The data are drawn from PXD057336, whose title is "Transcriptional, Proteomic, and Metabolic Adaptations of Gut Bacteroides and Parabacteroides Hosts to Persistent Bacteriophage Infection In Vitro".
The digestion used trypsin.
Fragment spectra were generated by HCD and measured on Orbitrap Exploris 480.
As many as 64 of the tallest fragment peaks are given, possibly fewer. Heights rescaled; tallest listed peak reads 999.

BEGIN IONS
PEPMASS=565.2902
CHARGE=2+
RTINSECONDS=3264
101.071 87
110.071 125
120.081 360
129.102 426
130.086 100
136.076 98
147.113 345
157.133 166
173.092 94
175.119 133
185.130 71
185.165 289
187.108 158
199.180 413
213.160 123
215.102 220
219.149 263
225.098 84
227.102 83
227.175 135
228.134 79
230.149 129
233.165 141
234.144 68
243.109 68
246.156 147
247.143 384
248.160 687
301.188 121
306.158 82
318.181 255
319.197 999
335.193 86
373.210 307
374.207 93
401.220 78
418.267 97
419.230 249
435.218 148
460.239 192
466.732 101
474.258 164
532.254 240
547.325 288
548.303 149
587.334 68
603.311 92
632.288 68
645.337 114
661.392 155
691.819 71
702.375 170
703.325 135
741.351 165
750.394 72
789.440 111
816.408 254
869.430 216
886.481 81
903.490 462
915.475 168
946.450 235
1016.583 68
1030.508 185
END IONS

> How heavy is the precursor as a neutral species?
1128.566 Da, where the mass equals 2 times (m/z − 1.00728).

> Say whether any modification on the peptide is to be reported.
No.

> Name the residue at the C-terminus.
Lysine, symbol K.

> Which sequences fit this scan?
VDVNDLTPEK 99%

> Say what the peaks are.
y(1)-H2O at 129.10, y(1) at 147.11, y(3) at 373.21, y(7) at 816.41, b(2) at 215.10, y(9) at 1030.51, y(6) at 702.38, y(8) at 915.48, y(4) at 474.26, a(2) at 187.11, y(1)-NH3 at 130.09, y(5) at 587.33
Looks chimeric with: LLNQLNVSTK (2+, m/z 565.33): b(2) at 227.18, y(2) at 248.16, y(3) at 335.19, y(5) at 548.30, y(6) at 661.39, y(8) at 903.49